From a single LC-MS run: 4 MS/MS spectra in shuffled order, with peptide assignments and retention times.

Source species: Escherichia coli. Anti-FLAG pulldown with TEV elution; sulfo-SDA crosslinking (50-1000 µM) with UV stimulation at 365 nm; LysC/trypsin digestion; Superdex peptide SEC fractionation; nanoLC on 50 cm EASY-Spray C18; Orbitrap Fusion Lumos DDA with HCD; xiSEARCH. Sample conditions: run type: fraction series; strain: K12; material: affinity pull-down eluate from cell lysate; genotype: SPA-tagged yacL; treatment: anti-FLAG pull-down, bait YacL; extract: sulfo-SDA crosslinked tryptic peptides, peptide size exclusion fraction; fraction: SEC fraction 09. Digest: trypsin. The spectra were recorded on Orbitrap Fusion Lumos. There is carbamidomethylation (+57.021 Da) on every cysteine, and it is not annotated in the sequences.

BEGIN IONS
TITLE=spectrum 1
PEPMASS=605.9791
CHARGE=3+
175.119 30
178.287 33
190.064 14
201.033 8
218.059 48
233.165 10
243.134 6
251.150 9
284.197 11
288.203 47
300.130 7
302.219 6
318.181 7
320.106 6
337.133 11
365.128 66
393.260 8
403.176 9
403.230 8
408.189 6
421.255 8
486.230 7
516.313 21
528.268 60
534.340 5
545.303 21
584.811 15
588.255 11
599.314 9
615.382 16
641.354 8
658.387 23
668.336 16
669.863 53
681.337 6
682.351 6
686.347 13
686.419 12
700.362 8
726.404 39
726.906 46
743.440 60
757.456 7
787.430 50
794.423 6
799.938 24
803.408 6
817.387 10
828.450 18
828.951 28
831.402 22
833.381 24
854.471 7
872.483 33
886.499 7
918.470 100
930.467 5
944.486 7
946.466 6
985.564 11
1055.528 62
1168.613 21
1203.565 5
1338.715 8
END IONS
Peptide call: CGFLGLLHMEIIQER, firm
Annotated peaks: 175.119 = y1+ +R, 545.303 = y4+ +IQE, 658.387 = y5+ +I, 787.430 = y6+ +E, 918.470 = y7+ +M, 1055.528 = y8+ +H, 528.268 = y8++, 1168.613 = y9+ +L, 584.811 = y9++, 641.354 = y10++ +L, 1338.715 = y11+ +G, 669.863 = y11++, 726.404 = y12++ +L, 799.938 = y13++ +F, 828.450 = y14++ +G, 218.059 = b2+ +CG, 365.128 = b3+ +F, 190.064 = a2+, 337.133 = a3+, 243.134 = int(EI), 251.150 = int(LH), 284.197 = int(LGL), 318.181 = int(GFL), 421.255 = int(GLLH), 726.906 = y12++ isotope, 828.951 = y14++ isotope
tR = 68.9 min

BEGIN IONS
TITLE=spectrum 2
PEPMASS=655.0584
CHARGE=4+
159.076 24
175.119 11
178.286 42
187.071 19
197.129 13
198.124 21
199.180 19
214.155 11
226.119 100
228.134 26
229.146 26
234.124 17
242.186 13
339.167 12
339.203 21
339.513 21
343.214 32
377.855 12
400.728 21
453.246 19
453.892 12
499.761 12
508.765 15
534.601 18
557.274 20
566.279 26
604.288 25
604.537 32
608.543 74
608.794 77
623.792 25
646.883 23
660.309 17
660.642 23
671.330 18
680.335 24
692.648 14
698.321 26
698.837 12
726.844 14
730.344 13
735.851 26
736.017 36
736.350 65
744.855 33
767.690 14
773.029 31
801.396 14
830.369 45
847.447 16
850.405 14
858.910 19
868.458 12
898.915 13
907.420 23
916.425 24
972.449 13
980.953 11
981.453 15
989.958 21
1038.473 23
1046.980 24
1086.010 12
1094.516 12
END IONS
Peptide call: GEPQINFDDIELDDTDDRRPTR, firm
Annotated peaks: 175.119 = y1+ +R, 343.214 = y5++, 229.146 = y5+++, 400.728 = y6++ +D, 508.765 = y8++ +TD, 339.513 = y8+++, 566.279 = y9++ +D, 377.855 = y9+++, 623.792 = y10++ +D, 680.335 = y11++ +L, 453.892 = y11+++, 744.855 = y12++ +E, 801.396 = y13++ +I, 534.601 = y13+++, 858.910 = y14++ +D, 916.425 = y15++ +D, 989.958 = y16++ +F, 660.309 = y16+++, 1046.980 = y17++ +N, 698.321 = y17+++, 736.017 = y18+++ +I, 608.543 = y20++++ +PQ, 187.071 = b2+ +GE, 499.761 = y8-H2O++, 557.274 = y9-H2O++, 671.330 = y11-H2O++, 735.851 = y12-H2O++, 850.405 = y14-NH3++, 907.420 = y15-H2O++, 980.953 = y16-H2O++, 981.453 = y16-NH3++, 1038.473 = y17-NH3++, 1094.516 = y18-H2O++, 159.076 = a2+, 198.124 = int(PQ-CO), 226.119 = int(PQ), 228.134 = int(IN), 339.203 = int(PQI), 453.246 = int(PQIN), 608.794 = y20++++ isotope, 660.642 = y16+++ isotope, 736.350 = y18+++ isotope
tR = 46.2 min

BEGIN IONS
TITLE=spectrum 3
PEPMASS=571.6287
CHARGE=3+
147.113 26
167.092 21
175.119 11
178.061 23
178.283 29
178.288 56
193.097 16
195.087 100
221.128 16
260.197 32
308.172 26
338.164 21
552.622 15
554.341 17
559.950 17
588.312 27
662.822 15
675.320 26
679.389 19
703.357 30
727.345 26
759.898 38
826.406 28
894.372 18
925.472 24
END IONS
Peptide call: GHLTEHIVHQGDELK, firm
Annotated peaks: 147.113 = y1+ +K, 260.197 = y2+ +L, 826.406 = y7+, 925.472 = y8+ +V, 588.312 = y10++ +HI, 703.357 = y12++ +TE, 759.898 = y13++ +L, 552.622 = y14+++ +H, 195.087 = b2+ +GH, 308.172 = b3+ +L, 675.320 = b6+ +TEH, 338.164 = b6++, 662.822 = b12++, 727.345 = b13++ +E, 167.092 = a2+
tR = 20.6 min

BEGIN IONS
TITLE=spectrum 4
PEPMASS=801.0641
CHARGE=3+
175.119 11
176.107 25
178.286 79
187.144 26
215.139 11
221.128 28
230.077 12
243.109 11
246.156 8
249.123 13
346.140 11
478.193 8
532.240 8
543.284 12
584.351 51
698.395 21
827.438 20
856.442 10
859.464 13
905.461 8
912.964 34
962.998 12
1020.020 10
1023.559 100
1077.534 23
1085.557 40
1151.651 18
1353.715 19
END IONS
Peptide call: FTDNVNQTQSDKPVENPGIAAR, firm
Annotated peaks: 175.119 = y1+ +R, 246.156 = y2+ +A, 584.351 = y6+, 698.395 = y7+ +N, 827.438 = y8+ +E, 1023.559 = y10+ +PV, 1151.651 = y11+ +K, 1353.715 = y13+ +SD, 912.964 = y17++, 249.123 = b2+ +FT, 478.193 = b4+ +DN, 346.140 = b3-H2O+, 221.128 = a2+, 230.077 = int(DN), 243.109 = int(NQ)
tR = 27.2 min